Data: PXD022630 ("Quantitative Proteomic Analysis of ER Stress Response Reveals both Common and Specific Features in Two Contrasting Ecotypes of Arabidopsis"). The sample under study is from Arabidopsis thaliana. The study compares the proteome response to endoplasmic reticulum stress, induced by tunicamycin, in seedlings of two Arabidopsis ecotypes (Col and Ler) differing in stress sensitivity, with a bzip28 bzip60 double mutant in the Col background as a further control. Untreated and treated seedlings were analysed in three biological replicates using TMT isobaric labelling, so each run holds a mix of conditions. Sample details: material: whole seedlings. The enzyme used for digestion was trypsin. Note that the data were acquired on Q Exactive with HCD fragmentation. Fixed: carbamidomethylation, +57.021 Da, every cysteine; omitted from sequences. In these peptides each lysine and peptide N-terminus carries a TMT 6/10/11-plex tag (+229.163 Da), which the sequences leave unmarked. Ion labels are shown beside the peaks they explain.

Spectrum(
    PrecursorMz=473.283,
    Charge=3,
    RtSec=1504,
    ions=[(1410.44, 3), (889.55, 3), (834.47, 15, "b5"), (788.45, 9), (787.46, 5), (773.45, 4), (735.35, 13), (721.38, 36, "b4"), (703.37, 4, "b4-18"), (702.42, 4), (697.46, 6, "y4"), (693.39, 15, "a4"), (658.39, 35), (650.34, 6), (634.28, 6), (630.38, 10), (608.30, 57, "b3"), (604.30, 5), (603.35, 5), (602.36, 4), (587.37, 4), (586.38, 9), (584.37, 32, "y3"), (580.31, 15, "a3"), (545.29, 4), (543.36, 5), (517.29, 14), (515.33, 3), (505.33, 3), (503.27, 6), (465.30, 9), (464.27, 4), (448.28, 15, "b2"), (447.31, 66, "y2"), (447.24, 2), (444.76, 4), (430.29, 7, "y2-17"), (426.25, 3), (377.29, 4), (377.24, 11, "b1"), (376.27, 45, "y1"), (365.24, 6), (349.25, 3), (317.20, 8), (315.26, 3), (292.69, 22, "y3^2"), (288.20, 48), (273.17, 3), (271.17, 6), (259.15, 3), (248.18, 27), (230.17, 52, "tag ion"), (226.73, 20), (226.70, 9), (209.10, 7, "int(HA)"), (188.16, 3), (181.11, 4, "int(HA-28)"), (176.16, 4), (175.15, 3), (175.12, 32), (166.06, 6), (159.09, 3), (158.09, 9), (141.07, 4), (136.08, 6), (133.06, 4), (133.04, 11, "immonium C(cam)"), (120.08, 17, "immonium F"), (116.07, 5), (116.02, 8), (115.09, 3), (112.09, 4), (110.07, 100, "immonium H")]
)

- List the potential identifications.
  FACLIHAK (0.99)

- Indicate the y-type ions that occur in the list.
  y1, y2, y3 and y4.

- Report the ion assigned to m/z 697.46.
  Ion: y4. m/z: 697.46. Corresponds to the last 4 residues (IHAK), charge 1+.